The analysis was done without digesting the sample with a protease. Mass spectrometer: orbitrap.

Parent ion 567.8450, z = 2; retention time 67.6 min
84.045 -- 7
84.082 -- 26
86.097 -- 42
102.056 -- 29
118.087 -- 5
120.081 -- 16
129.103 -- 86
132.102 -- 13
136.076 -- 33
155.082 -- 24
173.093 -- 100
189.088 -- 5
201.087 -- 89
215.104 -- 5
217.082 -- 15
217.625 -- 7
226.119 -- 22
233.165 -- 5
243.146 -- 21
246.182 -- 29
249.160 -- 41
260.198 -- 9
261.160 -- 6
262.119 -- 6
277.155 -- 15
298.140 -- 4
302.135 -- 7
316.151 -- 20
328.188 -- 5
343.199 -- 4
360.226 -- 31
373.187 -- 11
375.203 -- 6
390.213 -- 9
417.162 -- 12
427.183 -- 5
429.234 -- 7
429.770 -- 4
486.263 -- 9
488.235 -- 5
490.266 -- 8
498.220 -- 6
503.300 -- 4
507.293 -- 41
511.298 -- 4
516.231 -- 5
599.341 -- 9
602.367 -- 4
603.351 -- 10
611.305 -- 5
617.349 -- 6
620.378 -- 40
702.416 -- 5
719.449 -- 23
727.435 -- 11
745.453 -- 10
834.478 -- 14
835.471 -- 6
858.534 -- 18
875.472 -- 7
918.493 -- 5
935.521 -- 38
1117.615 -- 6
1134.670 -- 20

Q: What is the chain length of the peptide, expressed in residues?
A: It has 9 residues.

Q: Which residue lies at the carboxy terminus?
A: That is leucine or isoleucine (L/I).

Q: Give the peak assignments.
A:
* 132.102 = y1 +L
* 260.198 = y2 +K
* 617.349 = y5 +DLE
* 745.453 = y6 +K
* 858.534 = y7 +I
* 429.770 = y7^2+
* 277.155 = b2 +YI
* 599.341 = y5-18
* 727.435 = y6-18
* 249.160 = a2
* 84.045 = Imm-E-18
* 84.082 = Imm-K-17
* 86.097 = Imm-L/I
* 102.056 = Imm-E
* 136.076 = Imm-Y

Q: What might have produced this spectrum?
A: YIIKDLEKL
Confidence: confident, 98%
Probably co-isolated: AETDVLFNKV (2+, m/z 568.31): y1 118.087, b2 201.087, y2 246.182, b3 302.135, y3 360.226, b4 417.162, y4 507.293, b5 516.231, y5 620.378, y6 719.449, y7 834.478, y8 935.521